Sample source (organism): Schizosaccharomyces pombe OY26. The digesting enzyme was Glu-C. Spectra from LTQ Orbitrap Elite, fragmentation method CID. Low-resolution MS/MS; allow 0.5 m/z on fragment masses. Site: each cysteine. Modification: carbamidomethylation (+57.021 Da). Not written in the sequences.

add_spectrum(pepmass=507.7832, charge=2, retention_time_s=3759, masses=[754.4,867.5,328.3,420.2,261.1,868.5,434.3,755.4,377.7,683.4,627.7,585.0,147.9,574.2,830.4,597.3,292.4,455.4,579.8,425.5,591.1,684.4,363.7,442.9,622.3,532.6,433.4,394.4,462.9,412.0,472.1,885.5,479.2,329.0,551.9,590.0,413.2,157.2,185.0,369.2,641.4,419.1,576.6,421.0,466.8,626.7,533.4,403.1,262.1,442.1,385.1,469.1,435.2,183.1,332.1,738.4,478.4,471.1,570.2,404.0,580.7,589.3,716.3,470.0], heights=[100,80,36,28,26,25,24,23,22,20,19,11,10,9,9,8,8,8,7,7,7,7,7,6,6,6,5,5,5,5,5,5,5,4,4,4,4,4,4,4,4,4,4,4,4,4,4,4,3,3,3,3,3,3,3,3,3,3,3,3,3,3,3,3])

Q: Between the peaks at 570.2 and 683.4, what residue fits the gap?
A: Between the peaks lies a gap of 113.2, matching leucine or isoleucine (L/I), for which the residue mass is 113.1.

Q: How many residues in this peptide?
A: 9 residues in total.

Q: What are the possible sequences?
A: AINRDLAIE
Probability correct: 0.99

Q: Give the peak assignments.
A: 754.4: b(7), 867.5: b(8), 261.1: y(2), 868.5: b(8) isotope, 434.3: b(8)^2, 755.4: b(7) isotope, 377.7: b(7)^2, 683.4: b(6), 147.9: y(1), 830.4: y(7), 455.4: b(4), 684.4: b(6) isotope, 157.2: a(2), 185.0: b(2), 332.1: y(3), 570.2: b(5)